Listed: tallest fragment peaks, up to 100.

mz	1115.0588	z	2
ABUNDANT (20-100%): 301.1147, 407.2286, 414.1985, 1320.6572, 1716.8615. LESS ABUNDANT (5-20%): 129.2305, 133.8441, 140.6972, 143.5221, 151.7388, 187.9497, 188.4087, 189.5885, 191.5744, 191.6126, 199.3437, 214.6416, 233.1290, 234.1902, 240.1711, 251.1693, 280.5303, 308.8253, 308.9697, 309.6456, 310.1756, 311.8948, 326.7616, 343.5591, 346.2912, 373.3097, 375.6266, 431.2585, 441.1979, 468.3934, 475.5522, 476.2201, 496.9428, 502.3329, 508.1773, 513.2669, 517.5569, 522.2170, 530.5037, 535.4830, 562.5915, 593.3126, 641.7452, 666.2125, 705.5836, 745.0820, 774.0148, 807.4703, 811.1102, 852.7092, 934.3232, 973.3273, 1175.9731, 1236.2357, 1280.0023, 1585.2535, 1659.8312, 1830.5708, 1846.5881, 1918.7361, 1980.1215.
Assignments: b2 at 301.1147; b3 at 414.1985; y3 at 407.2286; y15 at 1716.8615; y11 at 1320.6572; y4 at 593.3126; y14 at 1659.8312; b4 at 513.2669; int(PVED) at 441.1979; y2 at 310.1756
Shortlist:
1. (+43.01)-EQIVGPLESPVEDSLWPYK, 90%
Elemental formula: C102H153N23O33
Mass error: +1.3 ppm
Share of listed intensity explained: 41%
Species: Homo sapiens

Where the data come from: Derived from Homo sapiens. Sample conditions: clinical group: histologically normal; time: adult; material: CD4+ T cells; extract: basic reversed-phase peptide fractionation; method: basic reversed-phase fractionation, LTQ Orbitrap Elite; fraction: 10. Proteins were digested with trypsin. The method of fragmentation was HCD.